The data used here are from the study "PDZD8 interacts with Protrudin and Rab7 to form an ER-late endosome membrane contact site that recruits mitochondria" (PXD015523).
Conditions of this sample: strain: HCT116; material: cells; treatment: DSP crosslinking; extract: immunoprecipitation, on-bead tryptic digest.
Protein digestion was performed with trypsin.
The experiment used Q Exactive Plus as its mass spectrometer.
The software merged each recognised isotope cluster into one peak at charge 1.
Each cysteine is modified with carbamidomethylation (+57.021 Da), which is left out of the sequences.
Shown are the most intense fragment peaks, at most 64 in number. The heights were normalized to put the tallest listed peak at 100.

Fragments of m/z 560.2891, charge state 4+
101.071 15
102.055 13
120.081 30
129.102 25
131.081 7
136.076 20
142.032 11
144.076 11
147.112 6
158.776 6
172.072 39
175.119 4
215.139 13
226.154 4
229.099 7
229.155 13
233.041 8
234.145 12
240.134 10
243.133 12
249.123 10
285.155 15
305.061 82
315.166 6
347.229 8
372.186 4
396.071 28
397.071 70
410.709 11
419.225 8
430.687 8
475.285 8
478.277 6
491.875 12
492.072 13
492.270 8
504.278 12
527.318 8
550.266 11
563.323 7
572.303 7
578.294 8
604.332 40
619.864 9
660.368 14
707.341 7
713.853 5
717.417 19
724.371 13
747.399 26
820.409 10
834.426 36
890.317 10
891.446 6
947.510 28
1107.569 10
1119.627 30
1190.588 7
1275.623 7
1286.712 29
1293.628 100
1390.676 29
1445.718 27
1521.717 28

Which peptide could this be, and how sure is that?
LEEKVEHLEEGPMIEQLSK, 0.99

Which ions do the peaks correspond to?
101.071 → immonium Q
102.055 → immonium E
129.102 → y1-H2O
147.112 → y1
215.139 → a2
234.145 → y2
243.133 → b2
347.229 → y3
475.285 → y4
604.332 → y5
717.417 → y6
820.409 → y14++
1107.569 → b9
1275.623 → b11-H2O
1293.628 → b11
1390.676 → b12
1521.717 → b13

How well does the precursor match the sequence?
From the calculated m/z, 560.2885, an error of +1.0 ppm follows.

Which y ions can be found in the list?
y1, y2, y3, y4, y5, y6 and y14.

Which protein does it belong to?
Large ribosomal subunit protein mL42 (MRPL42, Q9Y6G3), residues 96 to 114.

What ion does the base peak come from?
At m/z 1293.628 the ion is b11, which denotes the first 11 residues (LEEKVEHLEEG), charge 1+.